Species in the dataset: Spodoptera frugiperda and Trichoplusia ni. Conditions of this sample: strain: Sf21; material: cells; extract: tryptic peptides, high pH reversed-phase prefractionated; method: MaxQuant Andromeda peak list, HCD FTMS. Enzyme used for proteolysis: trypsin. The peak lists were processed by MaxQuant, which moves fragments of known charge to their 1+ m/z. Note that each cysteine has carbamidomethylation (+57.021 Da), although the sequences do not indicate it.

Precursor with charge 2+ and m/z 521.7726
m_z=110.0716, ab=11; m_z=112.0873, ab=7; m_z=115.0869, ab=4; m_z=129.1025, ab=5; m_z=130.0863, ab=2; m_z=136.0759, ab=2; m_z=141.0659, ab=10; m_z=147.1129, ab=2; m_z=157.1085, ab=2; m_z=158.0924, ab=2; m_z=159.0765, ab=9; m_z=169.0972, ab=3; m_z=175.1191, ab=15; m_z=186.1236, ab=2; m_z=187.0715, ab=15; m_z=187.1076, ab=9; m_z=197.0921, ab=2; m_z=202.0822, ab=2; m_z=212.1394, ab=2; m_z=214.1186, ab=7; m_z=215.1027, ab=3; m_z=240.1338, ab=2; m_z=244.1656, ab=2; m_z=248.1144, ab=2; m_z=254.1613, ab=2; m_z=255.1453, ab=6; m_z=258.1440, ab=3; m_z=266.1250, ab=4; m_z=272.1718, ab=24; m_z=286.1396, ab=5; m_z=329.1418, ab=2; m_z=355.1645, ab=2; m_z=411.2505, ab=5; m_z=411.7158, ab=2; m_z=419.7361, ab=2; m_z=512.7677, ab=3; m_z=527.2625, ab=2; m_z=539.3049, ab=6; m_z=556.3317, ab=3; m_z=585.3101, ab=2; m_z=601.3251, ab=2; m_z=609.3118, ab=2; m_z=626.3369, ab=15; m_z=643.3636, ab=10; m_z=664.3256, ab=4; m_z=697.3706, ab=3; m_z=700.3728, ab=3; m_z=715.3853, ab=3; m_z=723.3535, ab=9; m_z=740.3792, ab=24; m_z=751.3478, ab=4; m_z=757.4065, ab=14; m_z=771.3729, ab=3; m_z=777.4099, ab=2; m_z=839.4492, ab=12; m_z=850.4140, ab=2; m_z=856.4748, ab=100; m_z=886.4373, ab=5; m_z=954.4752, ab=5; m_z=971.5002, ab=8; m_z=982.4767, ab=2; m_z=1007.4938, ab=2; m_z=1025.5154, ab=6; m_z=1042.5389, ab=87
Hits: {"ADVNSQRPR": 0.99}
Modifications: none
Chemical formula: C41H71N17O15
Monoisotopic mass: 1041.5316 Da
Precursor error: -0.9 ppm
Cleavages seen: 7 of 8
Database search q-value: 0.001
Neutral mass: 1041.531 Da
Order taken from the database: Q6-R7
Fragment ions: {"112.0873": "immonium R-NH3", "157.1085": "y(1)-H2O", "158.0924": "y(1)-NH3", "159.0765": "a(2)", "175.1191": "y(1)", "186.1236": "VN-CO internal", "187.0715": "b(2)", "187.1076": "DV-CO internal", "202.0822": "NS internal", "214.1186": "VN internal", "215.1027": "DV internal", "254.1613": "y(2)-H2O", "255.1453": "y(2)-NH3", "258.1440": "a(3)", "272.1718": "y(2)", "286.1396": "b(3)", "411.2505": "y(3)-NH3", "419.7361": "y(7)-H2O++", "512.7677": "precursor-H2O++", "539.3049": "y(4)-NH3", "556.3317": "y(4)", "626.3369": "y(5)-NH3", "643.3636": "y(5)", "740.3792": "y(6)-NH3", "757.4065": "y(6)", "771.3729": "b(7)", "839.4492": "y(7)-NH3", "850.4140": "b(8)-H2O", "856.4748": "y(7)", "954.4752": "y(8)-NH3", "971.5002": "y(8)", "1042.5389": "precursor"}